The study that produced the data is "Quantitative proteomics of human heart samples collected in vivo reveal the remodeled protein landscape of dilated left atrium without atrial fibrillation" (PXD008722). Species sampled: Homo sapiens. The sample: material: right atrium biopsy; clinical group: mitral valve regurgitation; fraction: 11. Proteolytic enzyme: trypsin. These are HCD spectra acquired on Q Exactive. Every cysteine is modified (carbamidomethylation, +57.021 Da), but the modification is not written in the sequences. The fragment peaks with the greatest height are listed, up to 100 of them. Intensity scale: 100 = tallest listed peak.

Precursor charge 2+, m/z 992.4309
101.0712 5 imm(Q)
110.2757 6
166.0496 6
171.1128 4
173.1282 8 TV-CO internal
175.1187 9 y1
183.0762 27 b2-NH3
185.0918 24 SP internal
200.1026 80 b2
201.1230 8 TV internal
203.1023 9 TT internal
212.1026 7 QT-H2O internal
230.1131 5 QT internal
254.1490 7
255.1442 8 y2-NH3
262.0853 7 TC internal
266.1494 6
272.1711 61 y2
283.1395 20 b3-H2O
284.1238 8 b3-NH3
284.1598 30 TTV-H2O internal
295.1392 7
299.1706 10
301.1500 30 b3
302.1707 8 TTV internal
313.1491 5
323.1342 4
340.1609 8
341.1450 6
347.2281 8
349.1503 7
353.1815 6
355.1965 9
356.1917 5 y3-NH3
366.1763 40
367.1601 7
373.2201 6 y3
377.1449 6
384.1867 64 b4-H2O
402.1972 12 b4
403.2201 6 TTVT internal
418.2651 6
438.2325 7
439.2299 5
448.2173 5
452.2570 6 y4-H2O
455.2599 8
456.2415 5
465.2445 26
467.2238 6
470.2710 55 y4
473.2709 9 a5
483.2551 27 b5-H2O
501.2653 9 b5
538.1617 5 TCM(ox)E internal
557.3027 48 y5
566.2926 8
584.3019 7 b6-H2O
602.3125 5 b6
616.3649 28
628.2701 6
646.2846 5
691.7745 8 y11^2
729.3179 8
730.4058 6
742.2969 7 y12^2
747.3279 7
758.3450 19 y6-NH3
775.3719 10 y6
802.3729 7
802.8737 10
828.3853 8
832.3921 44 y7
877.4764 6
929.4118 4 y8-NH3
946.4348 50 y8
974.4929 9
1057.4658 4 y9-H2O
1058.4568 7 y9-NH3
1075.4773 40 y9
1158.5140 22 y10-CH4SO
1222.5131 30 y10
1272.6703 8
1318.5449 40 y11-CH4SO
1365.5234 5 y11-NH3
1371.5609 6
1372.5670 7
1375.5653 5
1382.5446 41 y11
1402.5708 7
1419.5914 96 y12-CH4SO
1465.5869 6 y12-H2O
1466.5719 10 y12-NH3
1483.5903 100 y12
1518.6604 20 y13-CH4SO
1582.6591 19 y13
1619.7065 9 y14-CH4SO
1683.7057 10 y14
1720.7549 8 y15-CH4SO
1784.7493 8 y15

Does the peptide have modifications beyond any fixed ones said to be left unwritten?
Yes, specifically oxidation on M8 and dioxidation on W12.

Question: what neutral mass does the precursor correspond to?
Result 1982.847 Da; calc: (m/z − 1.00728) × 2.

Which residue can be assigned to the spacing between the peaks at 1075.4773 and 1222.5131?
Delta = 147.0358; match: methionine (M) with oxidation (residue mass 147.0354).

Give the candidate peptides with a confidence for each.
AQTTVTCM(ox)ENGW(diox)SPTPR, 90%